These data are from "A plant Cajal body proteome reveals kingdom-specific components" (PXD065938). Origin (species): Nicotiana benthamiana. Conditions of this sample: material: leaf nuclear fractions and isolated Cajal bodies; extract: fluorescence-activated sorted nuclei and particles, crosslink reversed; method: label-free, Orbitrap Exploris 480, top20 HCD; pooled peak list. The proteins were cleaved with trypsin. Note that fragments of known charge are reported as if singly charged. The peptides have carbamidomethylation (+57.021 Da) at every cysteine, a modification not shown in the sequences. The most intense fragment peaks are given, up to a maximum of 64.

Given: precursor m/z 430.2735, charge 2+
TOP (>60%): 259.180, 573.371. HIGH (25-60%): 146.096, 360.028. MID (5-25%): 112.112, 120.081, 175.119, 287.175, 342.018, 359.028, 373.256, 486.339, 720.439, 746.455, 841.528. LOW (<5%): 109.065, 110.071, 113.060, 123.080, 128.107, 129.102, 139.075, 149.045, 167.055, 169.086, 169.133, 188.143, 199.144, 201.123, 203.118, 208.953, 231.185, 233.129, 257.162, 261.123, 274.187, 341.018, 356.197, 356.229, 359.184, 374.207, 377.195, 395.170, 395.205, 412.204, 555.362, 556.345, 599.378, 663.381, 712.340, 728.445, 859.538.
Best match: [Delta:H(2)C(2)]-LFSIVVR (possible)
Identified fragments: 112.112 a1 | 120.081 immonium F | 175.119 y1 | 199.144 int VV | 201.123 int SI | 257.162 y2-NH3 | 259.180 a2 | 274.187 y2 | 287.175 b2 | 356.197 b3-H2O | 356.229 y3-NH3 | 373.256 y3 | 374.207 b3 | 486.339 y4 | 555.362 y5-H2O | 556.345 y5-NH3 | 573.371 y5 | 720.439 y6 | 859.538 parent